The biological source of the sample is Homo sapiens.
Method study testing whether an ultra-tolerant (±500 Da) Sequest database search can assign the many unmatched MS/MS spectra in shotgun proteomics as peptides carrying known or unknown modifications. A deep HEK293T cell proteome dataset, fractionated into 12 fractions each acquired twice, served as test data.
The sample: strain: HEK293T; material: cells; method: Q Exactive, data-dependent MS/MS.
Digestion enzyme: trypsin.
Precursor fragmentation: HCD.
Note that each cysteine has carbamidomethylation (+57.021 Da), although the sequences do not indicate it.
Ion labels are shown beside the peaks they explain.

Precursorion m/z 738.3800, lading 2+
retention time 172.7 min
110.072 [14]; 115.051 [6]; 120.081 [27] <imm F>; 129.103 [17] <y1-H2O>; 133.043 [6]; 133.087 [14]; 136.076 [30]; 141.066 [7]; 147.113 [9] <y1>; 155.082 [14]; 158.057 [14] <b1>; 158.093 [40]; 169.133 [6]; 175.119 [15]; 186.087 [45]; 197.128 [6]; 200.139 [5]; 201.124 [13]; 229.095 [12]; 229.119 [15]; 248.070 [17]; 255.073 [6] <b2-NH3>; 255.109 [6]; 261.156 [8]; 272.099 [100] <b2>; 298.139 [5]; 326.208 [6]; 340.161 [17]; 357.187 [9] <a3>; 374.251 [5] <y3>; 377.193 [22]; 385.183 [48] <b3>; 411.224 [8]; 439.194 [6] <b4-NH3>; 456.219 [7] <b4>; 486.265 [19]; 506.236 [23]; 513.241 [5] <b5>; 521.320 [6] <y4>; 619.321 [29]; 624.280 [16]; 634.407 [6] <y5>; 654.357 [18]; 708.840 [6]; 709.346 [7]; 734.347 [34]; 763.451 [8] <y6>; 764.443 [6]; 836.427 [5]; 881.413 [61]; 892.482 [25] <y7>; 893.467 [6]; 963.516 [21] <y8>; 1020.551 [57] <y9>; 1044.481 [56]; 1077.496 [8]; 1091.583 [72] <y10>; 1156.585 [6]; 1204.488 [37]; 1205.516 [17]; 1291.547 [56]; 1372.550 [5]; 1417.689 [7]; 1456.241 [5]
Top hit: (+43.01)-NNLAGAEELFARK [probable]
Formula: C63H102N20O21
Bonds covered: 11 of 12
Protein match: Clathrin heavy chain 1 (CLTC, Q00610)
Organism: Homo sapiens
Precursor neutral mass: 1474.745 Da
Order not fixed by the main ion series: A11-R12